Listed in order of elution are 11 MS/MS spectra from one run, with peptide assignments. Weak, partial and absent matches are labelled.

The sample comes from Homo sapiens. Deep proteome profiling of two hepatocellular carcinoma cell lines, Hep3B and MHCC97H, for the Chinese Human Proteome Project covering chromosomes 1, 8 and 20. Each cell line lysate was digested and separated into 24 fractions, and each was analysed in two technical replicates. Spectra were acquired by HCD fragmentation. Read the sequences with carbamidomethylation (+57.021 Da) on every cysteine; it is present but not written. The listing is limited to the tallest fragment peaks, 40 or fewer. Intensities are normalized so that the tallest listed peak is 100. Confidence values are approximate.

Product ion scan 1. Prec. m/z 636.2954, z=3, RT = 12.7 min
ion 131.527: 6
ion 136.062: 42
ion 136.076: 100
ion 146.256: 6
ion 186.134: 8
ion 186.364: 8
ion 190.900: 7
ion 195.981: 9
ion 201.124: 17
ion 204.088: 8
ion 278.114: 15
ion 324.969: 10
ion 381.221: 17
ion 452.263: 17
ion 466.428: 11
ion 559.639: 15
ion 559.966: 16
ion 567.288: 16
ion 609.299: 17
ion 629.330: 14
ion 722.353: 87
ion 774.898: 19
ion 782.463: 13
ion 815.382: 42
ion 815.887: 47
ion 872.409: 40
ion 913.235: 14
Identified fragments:
  381.221 y3
  452.263 y4
  567.288 y5
  609.299 y10++
  722.353 y12++
  815.382 y14++
  872.409 y15++
  278.114 b2
  136.076 Imm-Y
  815.887 y14++ iso1
Peptide matches: {"YNGEPEHIERN[Deamidated]DAPHK": "strong"}
Theoretical neutral mass: 1905.8606 Da; Precursor mass error: +2.0 ppm; Explained intensity: 64%

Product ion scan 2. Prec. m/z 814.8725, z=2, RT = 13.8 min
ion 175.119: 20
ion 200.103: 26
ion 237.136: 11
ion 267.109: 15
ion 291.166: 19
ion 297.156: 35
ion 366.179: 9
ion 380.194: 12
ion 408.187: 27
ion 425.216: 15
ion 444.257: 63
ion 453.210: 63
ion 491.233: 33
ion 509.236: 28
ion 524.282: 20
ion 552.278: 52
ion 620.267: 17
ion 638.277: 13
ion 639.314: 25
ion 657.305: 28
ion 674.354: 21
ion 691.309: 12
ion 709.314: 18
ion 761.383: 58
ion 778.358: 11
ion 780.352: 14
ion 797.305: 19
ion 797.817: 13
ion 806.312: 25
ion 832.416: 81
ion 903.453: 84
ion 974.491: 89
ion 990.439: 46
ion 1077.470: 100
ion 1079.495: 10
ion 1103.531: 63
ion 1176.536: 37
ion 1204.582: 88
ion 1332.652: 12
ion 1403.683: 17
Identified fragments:
  291.166 y3
  778.358 y8
  990.439 y10
  1077.470 y11
  1176.536 y12
  657.305 y13++
  453.210 b4
  552.278 b5
  639.314 b6
  425.216 a4
  524.282 a5
  366.179 internal VEH
Peptide matches: {"SVEHVSPDTADAESGK": "strong"}
Theoretical neutral mass: 1627.7326 Da; Precursor mass error: -1.3 ppm; Explained intensity: 32%

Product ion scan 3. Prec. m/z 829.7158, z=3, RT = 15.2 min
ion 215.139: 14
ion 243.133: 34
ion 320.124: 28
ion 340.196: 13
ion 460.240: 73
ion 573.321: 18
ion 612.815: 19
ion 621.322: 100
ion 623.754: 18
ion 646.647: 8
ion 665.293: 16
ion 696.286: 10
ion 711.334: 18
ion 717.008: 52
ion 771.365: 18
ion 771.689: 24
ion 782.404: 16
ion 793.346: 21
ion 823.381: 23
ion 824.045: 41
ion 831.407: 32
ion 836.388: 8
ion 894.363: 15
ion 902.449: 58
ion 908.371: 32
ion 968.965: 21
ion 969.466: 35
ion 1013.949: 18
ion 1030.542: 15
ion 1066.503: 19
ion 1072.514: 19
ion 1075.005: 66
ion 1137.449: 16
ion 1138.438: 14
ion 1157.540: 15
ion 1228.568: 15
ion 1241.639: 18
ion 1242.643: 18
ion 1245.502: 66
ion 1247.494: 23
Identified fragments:
  460.240 y4
  573.321 y5
  831.407 y7
  902.449 y8
  1030.542 y9
  1241.639 y11
  621.322 y11++
  836.388 y15++
  968.965 y17++
  1075.005 y19++
  717.008 y19+++
  771.365 y20+++
  1245.502 b11
  1013.949 b18++
  320.124 b3-H2O
  823.381 precursor-H2O+++
  215.139 internal EL-CO
  243.133 internal EL
  340.196 internal PNK
  969.466 y17++ iso1
  1242.643 y11 iso1
Peptide matches: {"SSYPDHKEGEDPNKAEELPSEK with an M+1 precursor": "strong"}
Theoretical neutral mass: 2485.1245 Da; Explained intensity: 67%

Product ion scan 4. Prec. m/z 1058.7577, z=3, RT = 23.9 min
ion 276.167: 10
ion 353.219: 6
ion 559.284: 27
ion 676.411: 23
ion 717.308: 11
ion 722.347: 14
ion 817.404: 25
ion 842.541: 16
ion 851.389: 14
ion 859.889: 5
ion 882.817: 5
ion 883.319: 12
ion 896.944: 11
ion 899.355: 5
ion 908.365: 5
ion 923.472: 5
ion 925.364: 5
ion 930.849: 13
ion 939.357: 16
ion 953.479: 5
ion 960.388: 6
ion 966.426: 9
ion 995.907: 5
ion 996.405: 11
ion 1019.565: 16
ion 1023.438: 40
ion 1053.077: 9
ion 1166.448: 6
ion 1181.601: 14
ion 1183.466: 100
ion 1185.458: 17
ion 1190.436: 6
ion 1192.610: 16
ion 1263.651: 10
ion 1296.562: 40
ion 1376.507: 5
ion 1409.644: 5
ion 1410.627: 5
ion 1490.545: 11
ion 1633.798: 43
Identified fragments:
  276.167 y2
  559.284 y5
  722.347 y6
  851.389 y7
  966.426 y8
  1023.438 y9
  1183.466 y10
  1296.562 y11
  1409.644 y12
  717.308 b6
  960.388 b9
  1190.436 b11
  1376.507 b13
  1490.545 b14
  882.817 b16++
  939.357 b17++
  995.907 b18++
  1166.448 y10-NH3
  930.849 b17-NH3++
  883.319 b16++ iso1
  996.405 b18++ iso1
Peptide matches: {"KDKDDDGGEDDDANCNLICGDEYGPETR with an M+1 precursor": "strong"}
Theoretical neutral mass: 3172.2469 Da; Explained intensity: 60%

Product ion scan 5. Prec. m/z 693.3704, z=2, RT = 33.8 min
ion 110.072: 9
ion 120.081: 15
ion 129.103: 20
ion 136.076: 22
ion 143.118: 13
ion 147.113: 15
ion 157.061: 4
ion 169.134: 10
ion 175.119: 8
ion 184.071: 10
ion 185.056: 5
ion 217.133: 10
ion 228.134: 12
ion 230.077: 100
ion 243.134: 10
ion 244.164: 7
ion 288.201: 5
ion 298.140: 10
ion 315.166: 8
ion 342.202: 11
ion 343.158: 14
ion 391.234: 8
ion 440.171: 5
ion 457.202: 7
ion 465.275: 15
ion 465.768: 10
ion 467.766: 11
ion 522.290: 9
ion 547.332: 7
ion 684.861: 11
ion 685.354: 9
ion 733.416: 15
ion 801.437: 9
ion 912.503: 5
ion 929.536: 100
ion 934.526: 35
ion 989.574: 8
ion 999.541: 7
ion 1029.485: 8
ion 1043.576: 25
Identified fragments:
  147.113 y1
  391.234 y3
  547.332 y4
  733.416 y5
  929.536 y7
  465.275 y7++
  1043.576 y8
  522.290 y8++
  230.077 b2
  343.158 b3
  457.202 b4
  129.103 y1-H2O
  912.503 y7-NH3
  440.171 b4-NH3
  315.166 a3
  684.861 precursor-NH3++
  228.134 internal LN
  120.081 Imm-F
Peptide matches: {"NN[Deamidated]LNPVWRPFK": "weak", "N[Deamidated]NLNPVWRPFK": "weak"}

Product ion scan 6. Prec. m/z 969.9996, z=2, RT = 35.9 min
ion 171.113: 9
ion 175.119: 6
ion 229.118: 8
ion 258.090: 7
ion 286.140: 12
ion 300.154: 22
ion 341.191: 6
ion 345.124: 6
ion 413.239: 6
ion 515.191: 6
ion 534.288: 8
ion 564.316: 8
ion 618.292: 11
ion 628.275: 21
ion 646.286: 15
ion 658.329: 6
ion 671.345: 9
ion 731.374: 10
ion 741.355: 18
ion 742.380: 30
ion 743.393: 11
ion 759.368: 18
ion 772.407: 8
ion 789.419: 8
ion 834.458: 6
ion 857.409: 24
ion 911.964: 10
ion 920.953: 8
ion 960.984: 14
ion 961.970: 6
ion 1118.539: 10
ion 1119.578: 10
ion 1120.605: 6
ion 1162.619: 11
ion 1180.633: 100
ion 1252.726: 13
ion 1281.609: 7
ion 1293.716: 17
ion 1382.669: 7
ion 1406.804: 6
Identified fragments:
  534.288 y6
  671.345 y7
  742.380 y8
  857.409 y9
  1180.633 y12
  1293.716 y13
  1406.804 y14
  646.286 b6
  759.368 b7
  1162.619 y12-H2O
  515.191 b5-H2O
  628.275 b6-H2O
  741.355 b7-H2O
  171.113 a2
  618.292 a6
  731.374 a7
  960.984 precursor-H2O++
  229.118 internal LN[Deamidated]
  258.090 internal PC
  300.154 internal LN[Deamidated]A
  345.124 internal PCS
  413.239 internal LLN[Deamidated]A
Peptide matches: {"TPCSSLLPLLN[Deamidated]AHAATSGK": "strong"}
Theoretical neutral mass: 1937.9881 Da; Precursor mass error: -1.8 ppm; Explained intensity: 72%

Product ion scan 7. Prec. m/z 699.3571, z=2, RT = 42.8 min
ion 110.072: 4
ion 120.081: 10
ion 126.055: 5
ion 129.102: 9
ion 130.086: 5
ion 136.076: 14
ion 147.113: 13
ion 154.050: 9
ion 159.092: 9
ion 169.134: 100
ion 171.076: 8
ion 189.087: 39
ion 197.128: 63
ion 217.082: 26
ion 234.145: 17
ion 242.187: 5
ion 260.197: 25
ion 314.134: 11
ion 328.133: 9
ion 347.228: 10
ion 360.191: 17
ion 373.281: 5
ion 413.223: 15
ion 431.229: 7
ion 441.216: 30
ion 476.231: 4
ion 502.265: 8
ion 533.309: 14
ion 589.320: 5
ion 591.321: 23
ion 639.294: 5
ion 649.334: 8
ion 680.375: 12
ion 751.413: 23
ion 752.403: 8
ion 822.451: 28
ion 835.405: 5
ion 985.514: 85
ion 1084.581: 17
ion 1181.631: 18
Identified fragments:
  147.113 y1
  234.145 y2
  347.228 y3
  533.309 y4
  680.375 y5
  751.413 y6
  822.451 y7
  985.514 y8
  1084.581 y9
  1181.631 y10
  591.321 y10++
  217.082 b2
  314.134 b3
  129.102 y1-H2O
  130.086 y1-NH3
  189.087 a2
  169.134 internal PV-CO
  197.128 internal PV
  360.191 internal PVY
  431.229 internal PVYA
  476.231 internal AAFW
  502.265 internal PVYAA
  649.334 internal PVYAAF
  120.081 Imm-F
  136.076 Imm-Y
  159.092 Imm-W
Peptide matches: {"SEPVYAAFWLSK": "very strong"}
Theoretical neutral mass: 1396.7027 Da; Precursor mass error: -2.2 ppm; Explained intensity: 81%

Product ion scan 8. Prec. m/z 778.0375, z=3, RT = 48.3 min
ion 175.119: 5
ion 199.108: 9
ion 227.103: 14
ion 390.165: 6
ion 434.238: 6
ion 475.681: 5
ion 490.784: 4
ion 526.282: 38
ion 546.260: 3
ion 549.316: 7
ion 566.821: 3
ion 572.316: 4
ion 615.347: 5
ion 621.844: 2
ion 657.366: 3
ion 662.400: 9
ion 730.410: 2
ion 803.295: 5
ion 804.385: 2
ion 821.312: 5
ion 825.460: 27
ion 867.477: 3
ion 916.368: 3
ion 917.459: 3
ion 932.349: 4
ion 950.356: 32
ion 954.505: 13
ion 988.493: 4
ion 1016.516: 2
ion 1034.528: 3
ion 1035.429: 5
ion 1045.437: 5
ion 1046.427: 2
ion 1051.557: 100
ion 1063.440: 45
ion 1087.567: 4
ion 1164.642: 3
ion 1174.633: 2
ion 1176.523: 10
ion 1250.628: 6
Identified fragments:
  175.119 y1
  549.316 y4
  662.400 y5
  825.460 y6
  954.505 y7
  1051.557 y8
  526.282 y8++
  1164.642 y9
  1034.528 y8-NH3
  199.108 internal PE-CO
  227.103 internal PE
  390.165 internal PEY
Peptide matches: {"FIM[Oxidation]DNCEELIPEYLNFIR": "strong"}
Theoretical neutral mass: 2331.0915 Da; Precursor mass error: -0.4 ppm; Explained intensity: 57%

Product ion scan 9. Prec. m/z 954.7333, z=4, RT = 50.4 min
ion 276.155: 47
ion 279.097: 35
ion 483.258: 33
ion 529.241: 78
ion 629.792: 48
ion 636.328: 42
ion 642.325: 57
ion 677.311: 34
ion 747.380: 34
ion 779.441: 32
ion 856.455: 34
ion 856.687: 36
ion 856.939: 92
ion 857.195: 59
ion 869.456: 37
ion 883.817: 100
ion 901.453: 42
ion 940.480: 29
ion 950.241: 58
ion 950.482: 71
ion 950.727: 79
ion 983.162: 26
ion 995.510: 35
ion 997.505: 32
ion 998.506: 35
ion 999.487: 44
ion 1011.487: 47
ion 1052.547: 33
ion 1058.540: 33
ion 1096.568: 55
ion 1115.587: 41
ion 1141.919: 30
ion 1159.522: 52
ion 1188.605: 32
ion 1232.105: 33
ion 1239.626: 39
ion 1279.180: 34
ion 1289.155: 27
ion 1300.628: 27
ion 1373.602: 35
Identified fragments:
  276.155 y2
  747.380 y6
  999.487 y8
  1159.522 y9
  629.792 y10++
  1373.602 y11
  1188.605 y20++
  1232.105 y21++
  1058.540 y28+++
  1141.919 y30+++
  856.687 y30++++
  279.097 b2
  529.241 b4
  642.325 b5
  869.456 b7
  997.505 b9
  1239.626 b11
  1115.587 b20++
  1279.180 b23++
  950.241 precursor-NH3++++
  856.939 y30++++ iso1
  857.195 y30++++ iso2
  998.506 b9 iso1
Peptide matches: {"DYIHINIGALELSANHNILQIVDVCHDVEKDEK with an M+1 precursor": "strong"}
Theoretical neutral mass: 3813.8996 Da; Explained intensity: 58%

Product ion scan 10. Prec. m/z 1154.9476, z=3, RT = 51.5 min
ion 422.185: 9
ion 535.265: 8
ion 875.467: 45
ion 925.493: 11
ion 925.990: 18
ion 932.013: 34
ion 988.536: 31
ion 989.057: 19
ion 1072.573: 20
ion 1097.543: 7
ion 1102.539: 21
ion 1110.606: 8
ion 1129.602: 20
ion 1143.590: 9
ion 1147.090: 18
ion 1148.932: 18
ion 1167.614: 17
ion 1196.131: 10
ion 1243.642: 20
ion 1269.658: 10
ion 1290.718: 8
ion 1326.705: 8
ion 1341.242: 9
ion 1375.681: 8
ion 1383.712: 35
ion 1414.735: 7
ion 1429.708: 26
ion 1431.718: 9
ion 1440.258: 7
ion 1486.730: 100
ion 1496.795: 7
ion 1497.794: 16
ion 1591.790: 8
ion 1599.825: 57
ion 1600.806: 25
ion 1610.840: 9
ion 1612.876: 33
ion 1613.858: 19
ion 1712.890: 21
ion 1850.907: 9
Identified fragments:
  422.185 y3
  535.265 y4
  1072.573 y9
  1129.602 y10
  1243.642 y11
  1429.708 y13
  1486.730 y14
  1599.825 y15
  1712.890 y16
  925.493 y17++
  1196.131 y22++
  1269.658 y23++
  1496.795 y27++
  1612.876 b14
  875.467 b15++
  932.013 b16++
  988.536 b17++
  1414.735 b26++
  1341.242 b25-H2O++
  1148.932 precursor-NH3+++
  925.990 y17++ iso1
Peptide matches: {"KNVQNINLFVVDEVHLIGGENGPVLEVICSR with an M+1 precursor": "strong"}
Theoretical neutral mass: 3460.8137 Da; Explained intensity: 66%

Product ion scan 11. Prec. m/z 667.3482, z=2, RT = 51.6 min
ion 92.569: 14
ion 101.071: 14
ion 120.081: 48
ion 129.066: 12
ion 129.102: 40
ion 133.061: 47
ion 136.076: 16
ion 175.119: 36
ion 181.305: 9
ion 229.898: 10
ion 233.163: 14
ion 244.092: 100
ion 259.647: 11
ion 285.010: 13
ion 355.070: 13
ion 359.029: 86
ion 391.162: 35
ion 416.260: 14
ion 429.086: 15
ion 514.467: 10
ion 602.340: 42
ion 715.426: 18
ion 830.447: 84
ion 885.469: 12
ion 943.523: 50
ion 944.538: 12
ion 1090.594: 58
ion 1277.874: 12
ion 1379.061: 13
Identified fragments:
  175.119 y1
  416.260 y3
  602.340 y4
  715.426 y5
  830.447 y6
  943.523 y7
  1090.594 y8
  244.092 b2
  391.162 b3
  101.071 Imm-Q
  120.081 Imm-F
Peptide matches: {"N[Deamidated]QFLDIWQLR": "weak", "NQ[Deamidated]FLDIWQLR": "weak"}